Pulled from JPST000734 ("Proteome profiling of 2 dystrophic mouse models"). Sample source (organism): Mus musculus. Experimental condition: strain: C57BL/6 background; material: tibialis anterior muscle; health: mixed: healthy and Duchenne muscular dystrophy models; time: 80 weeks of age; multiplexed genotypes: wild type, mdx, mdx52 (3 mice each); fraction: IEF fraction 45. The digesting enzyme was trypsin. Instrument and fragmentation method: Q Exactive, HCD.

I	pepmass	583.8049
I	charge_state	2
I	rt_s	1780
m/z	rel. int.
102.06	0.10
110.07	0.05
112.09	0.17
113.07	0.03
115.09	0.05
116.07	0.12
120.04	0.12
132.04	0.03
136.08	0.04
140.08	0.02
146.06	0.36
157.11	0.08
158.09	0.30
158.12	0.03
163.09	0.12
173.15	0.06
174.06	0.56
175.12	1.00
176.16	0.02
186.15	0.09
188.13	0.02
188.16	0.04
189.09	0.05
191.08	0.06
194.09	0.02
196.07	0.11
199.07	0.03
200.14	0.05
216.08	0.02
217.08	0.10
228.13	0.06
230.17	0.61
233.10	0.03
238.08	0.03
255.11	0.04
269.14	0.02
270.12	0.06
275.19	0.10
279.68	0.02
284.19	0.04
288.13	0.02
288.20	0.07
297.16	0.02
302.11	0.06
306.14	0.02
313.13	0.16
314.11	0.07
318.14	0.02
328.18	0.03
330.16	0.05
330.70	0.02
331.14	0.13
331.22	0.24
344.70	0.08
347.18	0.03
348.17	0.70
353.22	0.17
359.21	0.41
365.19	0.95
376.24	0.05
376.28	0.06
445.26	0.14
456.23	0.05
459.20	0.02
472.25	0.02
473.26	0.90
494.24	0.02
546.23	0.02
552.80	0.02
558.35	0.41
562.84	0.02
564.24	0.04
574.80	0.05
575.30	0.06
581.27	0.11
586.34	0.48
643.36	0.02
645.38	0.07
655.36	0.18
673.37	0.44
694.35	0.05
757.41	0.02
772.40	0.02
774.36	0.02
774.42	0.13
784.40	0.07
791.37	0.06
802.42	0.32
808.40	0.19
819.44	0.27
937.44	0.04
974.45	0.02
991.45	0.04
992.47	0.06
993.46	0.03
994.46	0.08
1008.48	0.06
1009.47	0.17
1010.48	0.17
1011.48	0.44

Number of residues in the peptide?
7 residues in total.

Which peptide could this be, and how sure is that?
[+229.1629]-ENISEW[+3.9949]R
Confidence: probable, 90%

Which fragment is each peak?
175.12: y1, 365.19: y2, 494.24: y3, 581.27: y4, 694.35: y5, 808.40: y6, 359.21: b1, 473.26: b2, 586.34: b3, 673.37: b4, 802.42: b5, 157.11: y1-H2O, 158.09: y1-NH3, 347.18: y2-H2O, 348.17: y2-NH3, 564.24: y4-NH3, 791.37: y6-NH3, 456.23: b2-NH3, 655.36: b4-H2O, 784.40: b5-H2O, 331.22: a1, 445.26: a2, 558.35: a3, 645.38: a4, 774.42: a5, 574.80: precursor-H2O 2+, 575.30: precursor-NH3 2+, 189.09: int. SE-CO, 199.07: int. SE-H2O, 200.14: int. NI-CO, 217.08: int. SE, 228.13: int. NI, 102.06: E immonium, 112.09: R-NH3 immonium, 230.17: whole tag